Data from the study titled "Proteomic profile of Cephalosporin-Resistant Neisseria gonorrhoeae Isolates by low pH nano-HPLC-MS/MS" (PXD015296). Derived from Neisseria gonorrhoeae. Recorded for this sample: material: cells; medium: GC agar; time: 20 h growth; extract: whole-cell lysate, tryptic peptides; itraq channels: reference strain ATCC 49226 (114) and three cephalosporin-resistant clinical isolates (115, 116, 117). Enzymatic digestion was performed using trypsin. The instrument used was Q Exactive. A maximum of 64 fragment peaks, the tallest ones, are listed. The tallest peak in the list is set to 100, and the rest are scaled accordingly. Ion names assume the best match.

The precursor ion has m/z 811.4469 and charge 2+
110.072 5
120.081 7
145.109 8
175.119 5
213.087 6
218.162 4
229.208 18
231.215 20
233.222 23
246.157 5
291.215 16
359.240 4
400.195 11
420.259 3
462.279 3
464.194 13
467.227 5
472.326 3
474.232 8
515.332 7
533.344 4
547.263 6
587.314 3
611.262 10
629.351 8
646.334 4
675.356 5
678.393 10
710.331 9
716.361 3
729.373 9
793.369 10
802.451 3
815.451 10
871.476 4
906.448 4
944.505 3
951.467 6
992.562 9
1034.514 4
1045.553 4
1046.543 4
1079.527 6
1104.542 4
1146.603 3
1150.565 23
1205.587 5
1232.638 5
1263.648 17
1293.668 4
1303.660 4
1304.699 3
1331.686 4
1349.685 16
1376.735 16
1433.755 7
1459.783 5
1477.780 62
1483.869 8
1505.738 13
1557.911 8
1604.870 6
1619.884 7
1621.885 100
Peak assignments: 145.109 (cleaved tag) | 291.215 (y1) | 420.259 (y2) | 474.232 (b3) | 515.332 (y3-H2O) | 533.344 (y3) | 587.314 (b4) | 716.361 (b5) | 802.451 (parent-H2O++) | 1331.686 (b10)
Putative peptide: (itraq4)-AEEIEM(ox)LLLEK(itraq4) (probable, 90%)
Monoisotopic mass: 1620.8888 Da
Precursor mass error: -5.9 ppm
Matched intensity: 9%
Residues whose order the peaks leave open: A1-E3, M6-L8
Apparently also in the isolation window: (itraq4)-GM(ox)DFVTLPDFTTEHYGIAVR/3 at m/z 810.40, with 175.119 (y1) | 464.194 (b3) | 611.262 (b4) | 678.393 (y6) | 710.331 (b5) | 815.451 (y7) | 1293.668 (y11) | 1505.738 (y13)